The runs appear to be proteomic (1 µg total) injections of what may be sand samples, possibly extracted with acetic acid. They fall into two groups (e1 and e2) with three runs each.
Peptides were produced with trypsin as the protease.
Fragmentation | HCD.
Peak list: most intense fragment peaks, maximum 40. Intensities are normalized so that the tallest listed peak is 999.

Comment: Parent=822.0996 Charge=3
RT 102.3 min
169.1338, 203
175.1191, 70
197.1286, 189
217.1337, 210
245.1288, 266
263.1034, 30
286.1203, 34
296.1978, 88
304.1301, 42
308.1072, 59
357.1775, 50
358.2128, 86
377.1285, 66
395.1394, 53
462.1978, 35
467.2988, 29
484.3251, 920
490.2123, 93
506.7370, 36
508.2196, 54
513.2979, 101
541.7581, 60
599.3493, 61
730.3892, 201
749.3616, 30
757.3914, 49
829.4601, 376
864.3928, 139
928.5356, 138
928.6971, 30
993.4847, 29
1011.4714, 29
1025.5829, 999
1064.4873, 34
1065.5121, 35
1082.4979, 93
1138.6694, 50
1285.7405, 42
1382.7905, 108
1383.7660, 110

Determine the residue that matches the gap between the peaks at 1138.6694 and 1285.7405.
Peak-to-peak difference 147.0711; matches phenylalanine (F), residue mass 147.0684.

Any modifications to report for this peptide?
Yes. Mods: carbamidomethylation on C2.

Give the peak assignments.
int. PV-CO: 169.1338
y1+: 175.1191
int. PV: 197.1286
int. PF-CO: 217.1337
int. PF: 245.1288
int. DF: 263.1034
int. PVV: 296.1978
b2+: 308.1072
int. LGAD: 357.1775
int. PFL: 358.2128
b3-H2O+: 377.1285
b3+: 395.1394
y4-NH3+: 467.2988
y4+: 484.3251
b4-H2O+: 490.2123
b4+: 508.2196
y9++: 513.2979
y5+: 599.3493
y6+: 730.3892
b7+: 749.3616
y7+: 829.4601
b8+: 864.3928
y8+: 928.5356
b9+: 1011.4714
y9+: 1025.5829
b10-H2O+: 1064.4873
b10+: 1082.4979
y10+: 1138.6694
y11+: 1285.7405
y12+: 1382.7905

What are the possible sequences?
FC[+57.0215]SILGADFAPFLPVVMDPVLR
Confidence in the match: 99%
Other possibilities: -

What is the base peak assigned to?
At m/z 1025.5829: y9+, corresponding to the last 9 residues (PVVMDPVLR), charge 1+.

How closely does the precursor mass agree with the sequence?
Using the theoretical m/z of 822.0971, one obtains an error of +3.1 ppm.

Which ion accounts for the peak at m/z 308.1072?
The annotation at m/z 308.1072 is b2+, which stands for the first 2 residues (FC), charge 1+.